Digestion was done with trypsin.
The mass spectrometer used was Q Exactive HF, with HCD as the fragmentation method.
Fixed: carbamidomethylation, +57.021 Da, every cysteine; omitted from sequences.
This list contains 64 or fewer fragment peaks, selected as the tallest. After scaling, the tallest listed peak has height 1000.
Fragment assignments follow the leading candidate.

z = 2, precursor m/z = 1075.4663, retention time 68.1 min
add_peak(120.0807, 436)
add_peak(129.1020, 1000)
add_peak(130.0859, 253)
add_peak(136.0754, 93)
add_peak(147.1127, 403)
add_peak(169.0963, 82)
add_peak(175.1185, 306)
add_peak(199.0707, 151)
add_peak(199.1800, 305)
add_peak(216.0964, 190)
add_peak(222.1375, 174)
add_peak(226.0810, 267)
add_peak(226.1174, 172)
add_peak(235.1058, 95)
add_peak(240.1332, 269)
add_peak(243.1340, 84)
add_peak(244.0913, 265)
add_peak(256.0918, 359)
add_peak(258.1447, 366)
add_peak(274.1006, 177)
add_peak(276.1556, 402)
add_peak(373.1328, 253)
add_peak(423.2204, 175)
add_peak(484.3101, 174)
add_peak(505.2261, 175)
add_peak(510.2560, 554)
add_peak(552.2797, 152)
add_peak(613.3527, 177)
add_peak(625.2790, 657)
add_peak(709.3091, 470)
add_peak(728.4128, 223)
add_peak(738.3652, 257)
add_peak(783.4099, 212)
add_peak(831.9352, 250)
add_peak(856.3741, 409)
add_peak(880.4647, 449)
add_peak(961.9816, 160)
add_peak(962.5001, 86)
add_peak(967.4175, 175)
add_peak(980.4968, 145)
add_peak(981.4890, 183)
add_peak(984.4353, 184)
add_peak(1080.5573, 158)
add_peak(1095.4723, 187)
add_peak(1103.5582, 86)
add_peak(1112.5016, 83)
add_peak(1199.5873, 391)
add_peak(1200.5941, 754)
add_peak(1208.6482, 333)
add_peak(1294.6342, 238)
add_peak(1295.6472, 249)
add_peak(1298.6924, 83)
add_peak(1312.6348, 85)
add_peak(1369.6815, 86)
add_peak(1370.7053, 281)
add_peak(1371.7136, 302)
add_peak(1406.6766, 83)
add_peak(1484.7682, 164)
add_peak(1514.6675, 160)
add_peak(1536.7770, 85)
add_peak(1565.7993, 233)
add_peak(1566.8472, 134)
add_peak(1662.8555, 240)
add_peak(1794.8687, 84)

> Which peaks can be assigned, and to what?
[(147.1127, "y1 +K"), (276.1556, "y2 +E"), (505.2261, "y4 +ND"), (709.3091, "y6 +GF"), (856.3741, "y7 +F"), (984.4353, "y8 +Q"), (1112.5016, "y9 +Q"), (1312.6348, "y11 +SL"), (1514.6675, "y13 +DS"), (967.4175, "y17++"), (274.1006, "b3 +DTG"), (129.1020, "y1-H2O"), (130.0859, "y1-NH3"), (258.1447, "y2-H2O"), (1095.4723, "y9-NH3"), (199.0707, "b2-H2O"), (256.0918, "b3-H2O"), (120.0807, "immonium F")]

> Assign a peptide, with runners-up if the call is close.
DTGFSQDSSLQQFGFNDEK [almost certain]

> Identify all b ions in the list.
b3.